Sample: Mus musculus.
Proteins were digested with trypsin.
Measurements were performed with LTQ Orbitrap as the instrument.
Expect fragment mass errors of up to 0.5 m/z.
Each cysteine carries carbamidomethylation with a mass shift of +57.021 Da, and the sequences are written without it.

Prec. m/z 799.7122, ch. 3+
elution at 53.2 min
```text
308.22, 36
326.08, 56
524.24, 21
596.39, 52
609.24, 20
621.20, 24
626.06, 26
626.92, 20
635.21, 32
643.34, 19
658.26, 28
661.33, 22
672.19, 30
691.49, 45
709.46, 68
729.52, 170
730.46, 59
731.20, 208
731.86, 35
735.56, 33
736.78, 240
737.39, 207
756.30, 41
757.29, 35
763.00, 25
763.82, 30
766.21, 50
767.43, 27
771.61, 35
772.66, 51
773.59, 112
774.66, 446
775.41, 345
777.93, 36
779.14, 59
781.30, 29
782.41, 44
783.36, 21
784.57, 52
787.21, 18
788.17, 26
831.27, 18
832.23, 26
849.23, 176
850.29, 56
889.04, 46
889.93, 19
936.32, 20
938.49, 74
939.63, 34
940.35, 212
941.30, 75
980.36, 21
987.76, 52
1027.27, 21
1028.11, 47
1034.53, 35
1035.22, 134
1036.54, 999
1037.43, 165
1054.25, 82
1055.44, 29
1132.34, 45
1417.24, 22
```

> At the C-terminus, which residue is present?
Arginine, R.

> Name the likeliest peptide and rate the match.
TSHPVVIDMPEHNPGQMGGTMR[+6.0201] (almost certain, 99%)

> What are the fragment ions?
326.08 (b3), 596.39 (y11 2+), 621.20 (b6), 658.26 (y6), 672.19 (b12 2+), 709.46 (y13 2+), 729.52 (b13 2+), 737.39 (y20 3+), 774.66 (y14 2+), 777.93 (b14 2+), 849.23 (b8), 850.29 (b8 iso1), 889.04 (y16 2+), 938.49 (y17 2+), 940.35 (y9), 941.30 (y9 iso1), 980.36 (b9), 987.76 (y18 2+), 1035.22 (b20-NH3 2+), 1036.54 (y19 2+), 1054.25 (y10), 1055.44 (y10 iso1)

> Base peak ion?
You are looking at y19 2+ at m/z 1036.54, which corresponds to the last 19 residues (PVVIDMPEHNPGQMGGTMR), charge 2+.

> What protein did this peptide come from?
CTP synthase 1 (Ctps1, P70698), residues 428 to 449.

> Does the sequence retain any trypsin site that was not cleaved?
No site was missed.